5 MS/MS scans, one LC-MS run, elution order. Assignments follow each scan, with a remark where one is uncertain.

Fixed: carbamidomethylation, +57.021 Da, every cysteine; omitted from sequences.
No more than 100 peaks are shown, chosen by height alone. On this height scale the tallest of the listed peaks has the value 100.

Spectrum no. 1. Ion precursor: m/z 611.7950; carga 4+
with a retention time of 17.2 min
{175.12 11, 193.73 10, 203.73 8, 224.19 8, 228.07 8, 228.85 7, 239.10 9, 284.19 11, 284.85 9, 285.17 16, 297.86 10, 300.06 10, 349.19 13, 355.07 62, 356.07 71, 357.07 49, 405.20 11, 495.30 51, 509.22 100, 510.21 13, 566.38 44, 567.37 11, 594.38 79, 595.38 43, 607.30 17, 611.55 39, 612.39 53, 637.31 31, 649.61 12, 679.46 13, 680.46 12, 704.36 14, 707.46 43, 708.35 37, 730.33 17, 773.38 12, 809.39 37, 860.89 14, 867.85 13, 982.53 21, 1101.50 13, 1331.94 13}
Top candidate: AGRPIVICDKDDYETAKCSSR isolated at M+3 (very strong)
PTMs: only the fixed ones | Chemical formula: C100H165N31O36S2 | Species: Salmo salar
Explained peaks:
175.12,y1
285.17,b3
349.19,y3
405.20,y7 2+
495.30,b5
509.22,y4
566.38,a6
594.38,b6
595.38,b6 13C
637.31,y5
649.61,y16 3+
679.46,a7
707.46,b7
708.35,y6
730.33,y12 2+
809.39,y7
867.85,y14 2+
982.53,b9
1101.50,y9

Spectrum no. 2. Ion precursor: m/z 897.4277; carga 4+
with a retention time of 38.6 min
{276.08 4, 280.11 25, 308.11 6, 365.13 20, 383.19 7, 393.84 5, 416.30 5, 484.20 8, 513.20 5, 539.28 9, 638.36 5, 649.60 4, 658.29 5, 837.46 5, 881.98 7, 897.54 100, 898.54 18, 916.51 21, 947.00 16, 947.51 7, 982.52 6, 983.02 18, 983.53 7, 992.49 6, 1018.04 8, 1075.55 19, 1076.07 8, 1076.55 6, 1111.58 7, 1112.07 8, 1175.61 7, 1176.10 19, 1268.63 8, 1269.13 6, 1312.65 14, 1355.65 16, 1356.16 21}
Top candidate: CFGFVTYSSGEEADAAMAARPHVVDGTNVELKR isolated at M+2 (strong)
PTMs: only the fixed ones | Chemical formula: C154H238N44O51S2 | Species: Salmo salar
Explained peaks:
280.11,a2
308.11,b2
365.13,b3
416.30,y3
837.46,y15-NH3 2+
916.51,y8
947.00,y17 2+
947.51,y17 2+ 13C
982.52,y18 2+
983.02,y18 2+ 13C
983.53,y18 2+ 13C2
1018.04,y19 2+
1075.55,y20 2+
1175.61,y22 2+
1268.63,y24 2+
1269.13,y24 2+ 13C
1355.65,y26 2+
1356.16,y26 2+ 13C

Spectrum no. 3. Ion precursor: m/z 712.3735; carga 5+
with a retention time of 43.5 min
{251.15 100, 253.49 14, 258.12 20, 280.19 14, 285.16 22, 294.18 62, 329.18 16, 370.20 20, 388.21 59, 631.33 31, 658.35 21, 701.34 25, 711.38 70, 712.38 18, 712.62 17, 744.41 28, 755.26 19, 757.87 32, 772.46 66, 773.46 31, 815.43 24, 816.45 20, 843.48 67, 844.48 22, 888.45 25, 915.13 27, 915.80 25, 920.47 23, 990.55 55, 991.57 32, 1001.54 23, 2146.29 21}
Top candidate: LHHVSGLAWIDEHTLVTTSHDASVKQWTLKF isolated at M+1 (weak)
Explained peaks:
251.15,b2
258.12,internal AW
294.18,y2
329.18,internal SGLA
370.20,b3-H2O
388.21,b3
631.33,b6
744.41,b7
1001.54,b9

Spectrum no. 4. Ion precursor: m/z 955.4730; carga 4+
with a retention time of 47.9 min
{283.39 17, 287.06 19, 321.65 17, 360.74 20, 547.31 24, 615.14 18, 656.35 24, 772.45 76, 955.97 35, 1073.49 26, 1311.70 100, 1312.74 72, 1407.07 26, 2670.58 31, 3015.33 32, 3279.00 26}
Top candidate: VDKSDYMVGSYGPRPAEYEFLTPLEEAPKGMLAR isolated at M+2 (weak)
Explained peaks:
547.31,y5
656.35,y12 2+
772.45,y7
1311.70,y12

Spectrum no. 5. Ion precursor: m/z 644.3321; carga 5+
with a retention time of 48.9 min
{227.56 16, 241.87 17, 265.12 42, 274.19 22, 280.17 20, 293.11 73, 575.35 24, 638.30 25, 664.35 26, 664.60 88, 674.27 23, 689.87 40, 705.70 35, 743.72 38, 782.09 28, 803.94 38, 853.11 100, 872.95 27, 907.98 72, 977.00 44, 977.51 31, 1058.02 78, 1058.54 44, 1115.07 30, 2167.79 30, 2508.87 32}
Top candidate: GIYETPGGTILYHAHLDIETFTLDREVR isolated at M+1 (weak)
Explained peaks:
274.19,y2
280.17,y4 2+
689.87,y11 2+
705.70,y17 3+
803.94,y13 2+
907.98,y15 2+
1058.02,y17 2+

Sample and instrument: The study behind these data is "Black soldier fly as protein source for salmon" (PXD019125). The sample is from Salmo salar. The study tested how diets with graded levels of black soldier fly larvae meal or paste, replacing part of the protein of a fishmeal and plant protein control diet, affect gut health, immune response and the skin mucus proteome of pre-smolt Atlantic salmon. Seven diets (two controls, three larvae meal levels, two larvae paste levels) were fed to triplicate tanks for seven weeks, and skin mucus from three fish per diet was analysed by label-free proteomics. Skin mucus soluble protein (20 µg in PBS, pH 8 with ammonium bicarbonate) digested with trypsin overnight; nanoLC (Ultimate 3000) coupled to Q Exactive LC-MS/MS; MaxQuant label-free (MaxLFQ) quantification against salmon proteome. Experimental condition: material: skin mucus; time: 7 weeks of feeding. Protein cleavage by trypsin. Acquired on Q Exactive with HCD.